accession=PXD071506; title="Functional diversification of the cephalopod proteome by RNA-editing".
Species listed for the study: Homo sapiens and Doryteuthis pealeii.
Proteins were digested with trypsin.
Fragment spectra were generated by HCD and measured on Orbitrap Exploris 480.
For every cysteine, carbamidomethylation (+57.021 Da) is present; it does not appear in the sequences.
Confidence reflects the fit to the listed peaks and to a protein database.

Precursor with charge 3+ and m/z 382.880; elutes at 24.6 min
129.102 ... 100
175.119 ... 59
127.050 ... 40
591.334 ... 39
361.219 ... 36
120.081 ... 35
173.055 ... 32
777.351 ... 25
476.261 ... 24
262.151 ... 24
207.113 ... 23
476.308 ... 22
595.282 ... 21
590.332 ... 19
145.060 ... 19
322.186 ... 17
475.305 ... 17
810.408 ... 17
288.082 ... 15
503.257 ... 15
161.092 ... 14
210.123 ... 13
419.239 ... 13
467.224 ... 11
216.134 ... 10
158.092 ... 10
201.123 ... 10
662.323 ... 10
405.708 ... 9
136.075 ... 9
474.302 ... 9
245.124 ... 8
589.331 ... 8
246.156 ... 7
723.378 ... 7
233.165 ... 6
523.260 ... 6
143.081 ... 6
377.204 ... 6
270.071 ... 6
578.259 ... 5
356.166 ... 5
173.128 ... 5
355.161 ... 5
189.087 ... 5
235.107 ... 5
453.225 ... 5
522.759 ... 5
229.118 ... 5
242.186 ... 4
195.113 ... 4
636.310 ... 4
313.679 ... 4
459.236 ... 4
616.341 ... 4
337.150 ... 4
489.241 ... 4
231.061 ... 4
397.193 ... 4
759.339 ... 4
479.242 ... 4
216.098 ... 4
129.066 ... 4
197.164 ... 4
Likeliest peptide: KLKDGEGPFR
Conf.: confident, 99%
Could also be: nothing close
Modified residues: none
Calculated mass: 1145.6193 Da
Intensity explained: 26%
Bond coverage: 7 of 9
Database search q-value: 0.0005
Source protein: Myosin heavy chain V (MyoV, Q9U487)
Peaks accounted for: 120.081: imm. F, 158.092: y1-NH3, 175.119: y1, 210.123: y3++, 242.186: b2, 322.186: y2, 377.204: prec-NH3+++, 419.239: y3, 453.225: y8++, 459.236: y4-NH3, 476.261: y4, 662.323: y6, 759.339: y7-H2O, 777.351: y7